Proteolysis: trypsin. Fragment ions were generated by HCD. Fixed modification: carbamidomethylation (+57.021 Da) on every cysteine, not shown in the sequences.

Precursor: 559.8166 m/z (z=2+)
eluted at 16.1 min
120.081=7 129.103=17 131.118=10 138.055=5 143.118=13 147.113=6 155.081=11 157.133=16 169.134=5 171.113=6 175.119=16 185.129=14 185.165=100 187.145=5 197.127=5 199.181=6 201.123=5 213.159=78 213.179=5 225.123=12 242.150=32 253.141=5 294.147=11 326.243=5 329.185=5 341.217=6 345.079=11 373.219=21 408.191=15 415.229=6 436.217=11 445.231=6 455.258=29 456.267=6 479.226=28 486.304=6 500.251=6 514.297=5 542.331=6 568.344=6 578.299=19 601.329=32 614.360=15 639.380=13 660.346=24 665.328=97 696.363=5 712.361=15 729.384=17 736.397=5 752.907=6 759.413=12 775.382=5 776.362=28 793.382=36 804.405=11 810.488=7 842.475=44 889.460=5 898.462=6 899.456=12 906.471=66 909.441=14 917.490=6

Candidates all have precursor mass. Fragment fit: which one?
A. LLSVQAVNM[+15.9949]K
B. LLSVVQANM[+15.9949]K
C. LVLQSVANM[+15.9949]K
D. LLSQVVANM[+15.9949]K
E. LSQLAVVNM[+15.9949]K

Answer: C
Count of matched b and y ions: 4 for A, 4 for B, 10 for C, 5 for D and 5 for E.

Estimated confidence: 99%
Fragment matches: {"129.103": "y1-H2O", "143.118": "int. VA-CO", "147.113": "y1", "171.113": "int. VA", "185.165": "a2", "213.159": "b2", "242.150": "int. LQ", "294.147": "y2", "326.243": "b3", "341.217": "int. VLQ", "408.191": "y3", "415.229": "y4-CH4SO", "445.231": "y8-NH3++", "479.226": "y4", "514.297": "y5-CH4SO", "578.299": "y5", "601.329": "y6-CH4SO", "665.328": "y6", "729.384": "y7-CH4SO", "775.382": "y7-H2O", "776.362": "y7-NH3", "793.382": "y7", "842.475": "y8-CH4SO", "906.471": "y8"}